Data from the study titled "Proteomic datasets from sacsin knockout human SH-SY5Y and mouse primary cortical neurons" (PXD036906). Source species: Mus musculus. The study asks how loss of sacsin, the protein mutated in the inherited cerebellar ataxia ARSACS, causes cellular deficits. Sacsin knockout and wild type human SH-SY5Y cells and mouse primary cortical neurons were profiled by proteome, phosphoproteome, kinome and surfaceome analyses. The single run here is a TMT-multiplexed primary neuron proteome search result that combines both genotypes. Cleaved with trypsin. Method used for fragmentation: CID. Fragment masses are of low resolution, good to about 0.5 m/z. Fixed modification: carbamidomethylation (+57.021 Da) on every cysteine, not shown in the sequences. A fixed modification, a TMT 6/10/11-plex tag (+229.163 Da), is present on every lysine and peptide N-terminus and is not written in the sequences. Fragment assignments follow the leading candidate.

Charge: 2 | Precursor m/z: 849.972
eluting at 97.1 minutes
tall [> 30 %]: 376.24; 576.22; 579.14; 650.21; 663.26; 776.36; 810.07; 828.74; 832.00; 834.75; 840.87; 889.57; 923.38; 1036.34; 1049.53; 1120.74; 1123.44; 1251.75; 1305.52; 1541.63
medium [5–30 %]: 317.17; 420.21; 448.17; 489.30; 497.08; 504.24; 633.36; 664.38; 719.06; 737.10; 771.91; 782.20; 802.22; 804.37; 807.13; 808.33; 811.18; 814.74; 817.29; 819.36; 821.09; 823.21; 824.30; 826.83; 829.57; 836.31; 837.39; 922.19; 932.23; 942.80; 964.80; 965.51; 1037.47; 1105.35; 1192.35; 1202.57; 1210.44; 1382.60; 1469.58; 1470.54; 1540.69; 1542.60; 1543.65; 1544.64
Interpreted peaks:
  317.17 b1
  376.24 y1
  420.21 a2
  448.17 b2
  489.30 y2
  576.22 y3
  579.14 b3
  650.21 b4
  663.26 y4
  664.38 y4 isotope
  776.36 y5
  840.87 p-H2O++
  889.57 y6
  923.38 b6
  1036.34 b7
  1037.47 b7 isotope
  1049.53 y7
  1105.35 b8-H2O
  1120.74 y8
  1123.44 b8
  1210.44 b9
  1251.75 y9
  1305.52 b10-H2O
  1382.60 y10
Putative peptide: SMMACLLSSLK (prob. 99%)
Modified residues: only the fixed ones; Matched intensity: 60%; Bond coverage: 10 of 10; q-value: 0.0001; Protein's organism: Mus musculus; Measured neutral mass: 1697.929 Da